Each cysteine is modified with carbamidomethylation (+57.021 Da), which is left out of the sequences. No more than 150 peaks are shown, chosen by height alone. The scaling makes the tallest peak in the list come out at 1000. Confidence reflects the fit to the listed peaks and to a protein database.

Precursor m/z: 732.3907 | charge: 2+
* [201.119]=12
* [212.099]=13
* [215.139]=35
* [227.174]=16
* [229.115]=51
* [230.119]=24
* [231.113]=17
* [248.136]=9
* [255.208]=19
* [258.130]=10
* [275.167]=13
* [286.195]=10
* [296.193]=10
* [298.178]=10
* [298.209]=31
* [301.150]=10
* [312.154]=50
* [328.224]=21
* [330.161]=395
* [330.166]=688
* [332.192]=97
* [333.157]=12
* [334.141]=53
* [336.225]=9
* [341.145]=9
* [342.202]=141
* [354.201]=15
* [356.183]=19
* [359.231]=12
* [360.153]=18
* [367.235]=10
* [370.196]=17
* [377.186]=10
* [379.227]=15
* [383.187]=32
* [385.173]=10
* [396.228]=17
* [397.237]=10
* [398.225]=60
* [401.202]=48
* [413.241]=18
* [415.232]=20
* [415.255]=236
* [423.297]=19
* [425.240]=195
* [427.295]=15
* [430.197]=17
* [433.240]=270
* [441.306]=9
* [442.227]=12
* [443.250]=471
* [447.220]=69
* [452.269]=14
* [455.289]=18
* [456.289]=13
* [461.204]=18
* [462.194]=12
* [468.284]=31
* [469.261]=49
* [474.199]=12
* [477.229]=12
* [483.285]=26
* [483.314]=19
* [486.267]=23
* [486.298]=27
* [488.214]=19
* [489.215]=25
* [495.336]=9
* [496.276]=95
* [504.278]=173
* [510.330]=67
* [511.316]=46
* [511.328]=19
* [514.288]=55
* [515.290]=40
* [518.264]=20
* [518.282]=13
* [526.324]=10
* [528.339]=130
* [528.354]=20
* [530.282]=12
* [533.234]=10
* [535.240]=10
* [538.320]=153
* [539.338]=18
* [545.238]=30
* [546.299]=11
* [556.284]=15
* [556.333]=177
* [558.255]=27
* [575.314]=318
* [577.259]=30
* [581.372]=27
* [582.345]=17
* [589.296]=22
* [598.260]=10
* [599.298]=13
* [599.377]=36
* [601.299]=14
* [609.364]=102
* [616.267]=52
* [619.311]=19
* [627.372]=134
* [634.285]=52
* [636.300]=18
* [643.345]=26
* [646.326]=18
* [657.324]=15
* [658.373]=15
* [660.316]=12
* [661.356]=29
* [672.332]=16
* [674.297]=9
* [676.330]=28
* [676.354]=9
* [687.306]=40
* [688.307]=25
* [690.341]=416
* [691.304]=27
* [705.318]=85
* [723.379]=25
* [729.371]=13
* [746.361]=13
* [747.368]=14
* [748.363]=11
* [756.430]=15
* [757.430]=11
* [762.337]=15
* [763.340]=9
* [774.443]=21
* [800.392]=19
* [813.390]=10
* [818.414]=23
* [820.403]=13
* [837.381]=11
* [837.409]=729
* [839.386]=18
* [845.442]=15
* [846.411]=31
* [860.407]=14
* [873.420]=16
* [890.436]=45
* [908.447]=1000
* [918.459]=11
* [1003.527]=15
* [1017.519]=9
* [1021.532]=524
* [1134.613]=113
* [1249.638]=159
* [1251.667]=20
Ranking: {"TLDLLAFDAATGAGK": "99%"}
Elemental formula: C65H106N16O22; Precursor mass error: +0.1 ppm; Explained intensity: 70%; Source protein: Xaa-pro dipeptidyl-peptidase (CCNA_02237, A0A0H3CBJ5); Protein positions: 308-322; Organism: Caulobacter vibrioides
Peak labels: 215.14 is b2; 227.17 is int LL; 301.15 is int AATG; 312.15 is b3-H2O; 330.17 is b3; 332.19 is y4; 334.14 is int AFD; 342.20 is int LDL; 413.24 is int DLLA; 415.23 is y5-H2O; 415.26 is a4; 425.24 is b4-H2O; 433.24 is y5; 443.25 is b4; 455.29 is int LDLL; 486.27 is y6-H2O; 504.28 is y6; 528.34 is a5; 538.32 is b5-H2O; 556.33 is b5; 575.31 is y7; 599.38 is a6; 609.36 is b6-H2O; 627.37 is b6; 672.33 is y8-H2O; 690.34 is y8; 723.38 is p-H2O 2+; 756.43 is b7-H2O; 757.43 is b7-H2O M+1; 774.44 is b7; 837.41 is y9; 890.44 is y10-H2O; 908.45 is y10; 1003.53 is y11-H2O; 1021.53 is y11; 1134.61 is y12; 1249.64 is y13

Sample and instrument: The sample was sourced from Caulobacter vibrioides NA1000. Experimental condition: strain: NA1000; material: whole cells. enzyme=trypsin. MS instrument: timsTOF Pro.